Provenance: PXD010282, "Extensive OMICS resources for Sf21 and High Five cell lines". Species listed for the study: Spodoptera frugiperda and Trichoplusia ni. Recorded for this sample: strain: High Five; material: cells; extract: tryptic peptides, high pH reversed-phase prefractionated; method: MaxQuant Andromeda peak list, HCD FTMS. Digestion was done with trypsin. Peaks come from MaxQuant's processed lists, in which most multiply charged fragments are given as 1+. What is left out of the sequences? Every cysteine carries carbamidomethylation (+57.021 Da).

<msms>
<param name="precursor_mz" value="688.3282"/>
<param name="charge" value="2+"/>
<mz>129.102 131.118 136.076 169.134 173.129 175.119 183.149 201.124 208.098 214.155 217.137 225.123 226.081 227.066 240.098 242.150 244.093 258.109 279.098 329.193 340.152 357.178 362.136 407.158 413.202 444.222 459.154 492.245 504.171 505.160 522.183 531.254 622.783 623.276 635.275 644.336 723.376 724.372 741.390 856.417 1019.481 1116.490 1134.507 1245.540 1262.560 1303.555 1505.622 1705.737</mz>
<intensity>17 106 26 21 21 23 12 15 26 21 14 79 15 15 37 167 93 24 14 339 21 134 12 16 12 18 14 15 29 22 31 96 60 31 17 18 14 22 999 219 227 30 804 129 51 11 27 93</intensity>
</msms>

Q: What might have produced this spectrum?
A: IQDYDPISDGPR
Probability: 99%

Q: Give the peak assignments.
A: 175.119 y_1 | 329.193 y_3 | 444.222 y_4 | 531.254 y_5 | 644.336 y_6 | 741.390 y_7 | 856.417 y_8 | 1019.481 y_9 | 1134.507 y_10 | 1262.560 y_11 | 242.150 b_2 | 357.178 b_3 | 723.376 y_7-H2O | 1116.490 y_10-H2O | 1245.540 y_11-NH3 | 622.783 y_11-H2O++ | 623.276 y_11-NH3++ | 225.123 b_2-NH3 | 340.152 b_3-NH3 | 214.155 a_2 | 173.129 int IS-CO | 201.124 int IS | 244.093 int QD | 279.098 int DY | 407.158 int QDY | 413.202 int DPIS | 522.183 int QDYD | 136.076 Imm-Y